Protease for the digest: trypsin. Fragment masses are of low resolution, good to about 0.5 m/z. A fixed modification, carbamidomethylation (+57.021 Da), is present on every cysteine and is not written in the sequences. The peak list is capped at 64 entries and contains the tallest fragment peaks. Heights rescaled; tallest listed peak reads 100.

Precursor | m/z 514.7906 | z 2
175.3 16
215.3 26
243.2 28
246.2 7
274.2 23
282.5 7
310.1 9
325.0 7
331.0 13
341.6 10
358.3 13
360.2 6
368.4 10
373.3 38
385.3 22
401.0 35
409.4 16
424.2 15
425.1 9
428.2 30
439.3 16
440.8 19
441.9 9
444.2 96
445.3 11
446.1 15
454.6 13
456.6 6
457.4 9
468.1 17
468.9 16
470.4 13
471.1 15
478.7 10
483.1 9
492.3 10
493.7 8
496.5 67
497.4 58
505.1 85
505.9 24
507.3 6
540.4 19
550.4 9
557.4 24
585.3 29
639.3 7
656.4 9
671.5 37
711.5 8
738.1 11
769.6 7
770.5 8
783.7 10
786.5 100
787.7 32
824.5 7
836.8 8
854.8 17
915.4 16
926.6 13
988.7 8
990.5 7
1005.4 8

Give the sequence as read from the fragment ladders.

Since the precursor at m/z 514.7906 has charge 2+, its neutral mass is 1027.567 Da.

Here is the y series, read from the C-terminus and starting from water plus a proton (19.018):
y1 175.3: +156.3 = R
y2 274.2: +98.9 = V
y3 373.3: +99.1 = V
y4 444.2: +70.9 = A
y5 557.4: +113.2 = L/I
y6 671.5: +114.1 = N
y7 786.5: +115.0 = D
y8 915.4: +128.9 = E
Mass difference, last y ion to MH+: 113.2 = L/I

b series, read from the N-terminus, starting from a proton (1.007):
b2 243.2: +242.2 = perhaps E + L/I, or K/Q + N (order unknown)
b3 358.3: +115.1 = D
b5 585.3: +227.0 = perhaps A + R, or K/Q + V, or L/I + N (order unknown)
b6 656.4: +71.1 = A
Last b -> MH+ - H2O (whole peptide): 354.2 = a stretch that the mass alone does not identify

The match is the peptide IEDNLAVVR. Its calculated mass is 1027.566 Da. Caveat: nothing in these steps tells L from I.

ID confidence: 99%
Peak annotations: 175.3 y1, 215.3 a2, 243.2 b2, 274.2 y2, 358.3 b3, 373.3 y3, 444.2 y4, 445.3 y4 isotope, 540.4 y5-NH3, 557.4 y5, 585.3 b5, 639.3 b6-NH3, 656.4 b6, 671.5 y6, 769.6 y7-NH3, 786.5 y7, 787.7 y7 isotope, 915.4 y8